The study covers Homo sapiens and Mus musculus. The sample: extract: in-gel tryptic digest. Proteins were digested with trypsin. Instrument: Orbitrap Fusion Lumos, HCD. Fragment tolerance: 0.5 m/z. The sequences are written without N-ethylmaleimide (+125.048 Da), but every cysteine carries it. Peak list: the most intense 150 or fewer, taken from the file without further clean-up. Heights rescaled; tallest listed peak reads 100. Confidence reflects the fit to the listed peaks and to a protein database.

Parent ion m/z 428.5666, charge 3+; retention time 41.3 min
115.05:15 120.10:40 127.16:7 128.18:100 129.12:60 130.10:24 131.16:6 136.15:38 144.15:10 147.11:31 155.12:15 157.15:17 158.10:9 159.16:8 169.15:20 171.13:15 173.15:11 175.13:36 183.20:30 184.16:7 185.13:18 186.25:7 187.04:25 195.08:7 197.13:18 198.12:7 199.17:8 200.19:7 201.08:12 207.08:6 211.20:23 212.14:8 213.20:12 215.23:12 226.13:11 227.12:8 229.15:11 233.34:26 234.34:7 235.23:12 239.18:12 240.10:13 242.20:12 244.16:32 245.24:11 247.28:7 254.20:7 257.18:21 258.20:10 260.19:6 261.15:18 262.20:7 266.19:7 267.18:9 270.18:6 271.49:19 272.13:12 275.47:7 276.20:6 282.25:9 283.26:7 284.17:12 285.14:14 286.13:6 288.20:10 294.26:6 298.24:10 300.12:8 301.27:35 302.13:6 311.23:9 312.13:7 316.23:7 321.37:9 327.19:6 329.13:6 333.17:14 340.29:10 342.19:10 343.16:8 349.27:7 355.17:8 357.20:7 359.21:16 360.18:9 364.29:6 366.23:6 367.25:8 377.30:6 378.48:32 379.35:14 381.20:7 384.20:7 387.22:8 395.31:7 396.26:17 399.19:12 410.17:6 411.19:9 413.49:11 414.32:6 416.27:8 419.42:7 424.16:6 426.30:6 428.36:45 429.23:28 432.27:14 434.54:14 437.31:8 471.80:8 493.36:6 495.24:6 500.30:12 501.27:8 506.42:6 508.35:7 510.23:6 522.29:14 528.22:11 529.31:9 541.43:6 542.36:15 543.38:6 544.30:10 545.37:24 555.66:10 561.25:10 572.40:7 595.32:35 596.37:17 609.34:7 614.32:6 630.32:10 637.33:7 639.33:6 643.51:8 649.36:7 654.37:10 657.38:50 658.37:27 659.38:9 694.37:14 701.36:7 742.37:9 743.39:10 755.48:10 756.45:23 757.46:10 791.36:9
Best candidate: (ac)-LEGGEVDLKGPK
Confidence: 85%
Intensity explained: 24%
Backbone bonds with an ion: 9 of 11
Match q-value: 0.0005
Protein's organism: Homo sapiens
Fragment matches: [(147.11, "y1"), (244.16, "y2"), (301.27, "y3"), (542.36, "y5"), (657.38, "y6"), (756.45, "y7"), (378.48, "y7++"), (471.80, "y9++"), (285.14, "b2"), (342.19, "b3"), (399.19, "b4"), (528.22, "b5"), (742.37, "b7"), (226.13, "y2-H2O"), (284.17, "y3-NH3"), (381.20, "b4-H2O"), (510.23, "b5-H2O"), (128.18, "a1"), (257.18, "a2"), (543.38, "y5 iso1"), (658.37, "y6 iso1"), (757.46, "y7 iso1")]